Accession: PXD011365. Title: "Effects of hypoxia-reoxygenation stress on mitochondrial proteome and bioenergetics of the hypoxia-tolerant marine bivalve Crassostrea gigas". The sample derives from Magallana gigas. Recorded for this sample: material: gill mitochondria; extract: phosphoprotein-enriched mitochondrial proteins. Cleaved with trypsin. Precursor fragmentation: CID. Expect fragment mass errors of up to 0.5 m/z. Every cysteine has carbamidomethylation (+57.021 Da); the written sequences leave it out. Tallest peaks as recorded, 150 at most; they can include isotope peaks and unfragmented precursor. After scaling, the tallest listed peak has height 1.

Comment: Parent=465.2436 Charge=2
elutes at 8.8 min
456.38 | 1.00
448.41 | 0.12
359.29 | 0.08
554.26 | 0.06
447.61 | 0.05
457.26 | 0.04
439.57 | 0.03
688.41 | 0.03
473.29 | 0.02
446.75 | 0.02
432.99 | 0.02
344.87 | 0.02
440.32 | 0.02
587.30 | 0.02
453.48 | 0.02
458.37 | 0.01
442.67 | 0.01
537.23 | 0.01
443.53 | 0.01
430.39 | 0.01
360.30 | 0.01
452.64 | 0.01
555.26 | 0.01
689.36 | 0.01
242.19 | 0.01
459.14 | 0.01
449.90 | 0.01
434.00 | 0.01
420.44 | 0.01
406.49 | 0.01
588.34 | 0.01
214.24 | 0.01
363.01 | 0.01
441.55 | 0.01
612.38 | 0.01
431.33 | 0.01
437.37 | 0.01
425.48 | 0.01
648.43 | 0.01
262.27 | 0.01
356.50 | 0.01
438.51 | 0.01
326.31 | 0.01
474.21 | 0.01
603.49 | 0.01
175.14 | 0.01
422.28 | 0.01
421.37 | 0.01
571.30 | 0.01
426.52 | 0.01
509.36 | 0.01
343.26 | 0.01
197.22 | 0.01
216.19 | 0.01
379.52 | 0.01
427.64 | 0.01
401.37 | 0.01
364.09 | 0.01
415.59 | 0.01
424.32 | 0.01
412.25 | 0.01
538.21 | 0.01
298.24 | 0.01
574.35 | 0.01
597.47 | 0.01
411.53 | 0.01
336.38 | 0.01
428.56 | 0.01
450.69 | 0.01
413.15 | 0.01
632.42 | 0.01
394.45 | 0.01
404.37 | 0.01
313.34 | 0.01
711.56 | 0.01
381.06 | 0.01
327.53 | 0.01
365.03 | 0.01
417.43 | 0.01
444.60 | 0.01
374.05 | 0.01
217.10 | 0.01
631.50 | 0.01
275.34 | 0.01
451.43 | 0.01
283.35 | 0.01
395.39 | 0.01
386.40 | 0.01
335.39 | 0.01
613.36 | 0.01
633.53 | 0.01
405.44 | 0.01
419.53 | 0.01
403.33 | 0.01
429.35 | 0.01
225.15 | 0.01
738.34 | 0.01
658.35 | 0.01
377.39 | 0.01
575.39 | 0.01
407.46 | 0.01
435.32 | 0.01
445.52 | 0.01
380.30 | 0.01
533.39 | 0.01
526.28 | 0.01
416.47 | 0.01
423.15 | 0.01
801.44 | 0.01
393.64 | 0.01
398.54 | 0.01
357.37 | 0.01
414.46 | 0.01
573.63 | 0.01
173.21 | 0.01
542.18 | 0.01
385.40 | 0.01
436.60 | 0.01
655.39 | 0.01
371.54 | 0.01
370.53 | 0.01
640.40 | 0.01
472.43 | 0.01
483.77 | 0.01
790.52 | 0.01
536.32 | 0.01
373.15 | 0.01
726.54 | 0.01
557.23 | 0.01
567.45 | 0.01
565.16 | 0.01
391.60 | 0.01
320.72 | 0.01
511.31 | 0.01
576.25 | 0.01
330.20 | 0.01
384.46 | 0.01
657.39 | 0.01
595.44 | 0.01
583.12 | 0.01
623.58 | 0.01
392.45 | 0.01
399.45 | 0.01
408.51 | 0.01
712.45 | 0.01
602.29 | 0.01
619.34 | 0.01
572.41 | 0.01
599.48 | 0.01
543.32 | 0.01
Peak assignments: y3 (359.29), y4 (473.29), y6 (688.41), y6++ (344.87), b5-NH3 (554.26), precursor-H2O++ (456.38), y3 isotope (360.30), y4 isotope (474.21), b5-NH3 isotope (555.26), y6 isotope (689.36)
Leading candidate: QLTNNPSR
Confidence in the match: 99%
PTMs: none | Chemical formula: C37H64N14O14 | Theoretical neutral mass: 928.4726 Da | Error: +0.0 ppm | Intensity explained: 58% | Bonds covered: 3 of 7 | Residues the ladder does not order: Q1-L2, T3-N4, P6-R8